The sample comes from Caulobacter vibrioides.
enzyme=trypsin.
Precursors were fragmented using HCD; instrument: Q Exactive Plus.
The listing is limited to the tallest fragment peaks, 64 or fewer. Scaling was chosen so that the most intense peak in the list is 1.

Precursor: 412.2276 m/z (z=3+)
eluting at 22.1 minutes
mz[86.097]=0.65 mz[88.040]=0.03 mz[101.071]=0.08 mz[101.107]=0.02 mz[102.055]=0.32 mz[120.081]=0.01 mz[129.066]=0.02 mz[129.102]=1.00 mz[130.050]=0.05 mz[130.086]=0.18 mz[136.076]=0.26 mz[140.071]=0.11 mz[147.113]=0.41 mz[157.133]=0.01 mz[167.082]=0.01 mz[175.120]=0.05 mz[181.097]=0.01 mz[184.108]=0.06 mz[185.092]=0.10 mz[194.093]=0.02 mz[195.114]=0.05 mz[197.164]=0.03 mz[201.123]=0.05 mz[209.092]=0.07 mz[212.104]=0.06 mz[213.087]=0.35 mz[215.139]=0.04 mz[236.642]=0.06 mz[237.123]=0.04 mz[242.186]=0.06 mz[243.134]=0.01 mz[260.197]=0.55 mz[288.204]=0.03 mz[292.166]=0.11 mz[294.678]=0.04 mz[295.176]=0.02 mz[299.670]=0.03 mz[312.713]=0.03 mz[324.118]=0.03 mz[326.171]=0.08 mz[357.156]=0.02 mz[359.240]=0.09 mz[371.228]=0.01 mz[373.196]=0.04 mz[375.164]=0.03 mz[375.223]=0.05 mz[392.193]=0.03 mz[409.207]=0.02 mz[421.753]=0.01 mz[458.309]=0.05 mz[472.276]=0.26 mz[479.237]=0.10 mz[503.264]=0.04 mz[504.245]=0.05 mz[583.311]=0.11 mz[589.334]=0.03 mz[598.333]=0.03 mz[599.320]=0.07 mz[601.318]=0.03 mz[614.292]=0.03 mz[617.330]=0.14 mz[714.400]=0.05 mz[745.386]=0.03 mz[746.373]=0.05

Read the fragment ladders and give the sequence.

Charge 3+ and m/z 412.2276 put the neutral mass of the precursor at 1233.661 Da.

y series read C-terminus first; origin at water plus a proton (19.018):
y1 147.113: +128.095 = K
y2 260.197: +113.084 = L/I
y3 375.223: +115.026 = D
y4 472.276: +97.053 = P
y5 601.318: +129.042 = E
y6 714.400: +113.082 = L/I
Remainder from the last y ion to MH+: 520.27 = unidentified residues

These singly charged ions give only part of the sequence: <520.27>LEPDLK. I and L are not distinguished.

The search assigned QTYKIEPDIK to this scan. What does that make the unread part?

The gap of 520.27 is QTYK, calculated 520.265.
The whole peptide comes to 1233.661 Da, against 1233.661 measured.

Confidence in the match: 99%
Peak labels: 86.097 [Imm-L/I] | 88.040 [Imm-D] | 101.071 [a1] | 101.107 [Imm-K] | 102.055 [Imm-E] | 129.102 [y1-H2O] | 130.086 [y1-NH3] | 136.076 [Imm-Y] | 147.113 [y1] | 212.104 [b2-H2O] | 213.087 [b2-NH3] | 215.139 [int IE-CO] | 236.642 [y4 2+] | 242.186 [y2-H2O] | 243.134 [int IE] | 260.197 [y2] | 292.166 [int YK] | 326.171 [int PDI] | 371.228 [int KIE] | 373.196 [b6-H2O 2+] | 375.164 [b3-H2O] | 375.223 [y3] | 421.753 [y7 2+] | 472.276 [y4] | 479.237 [b8-H2O 2+] | 503.264 [b4-H2O] | 504.245 [b4-NH3] | 583.311 [y5-H2O] | 601.318 [y5] | 617.330 [b5-NH3] | 714.400 [y6] | 745.386 [b6-H2O] | 746.373 [b6-NH3]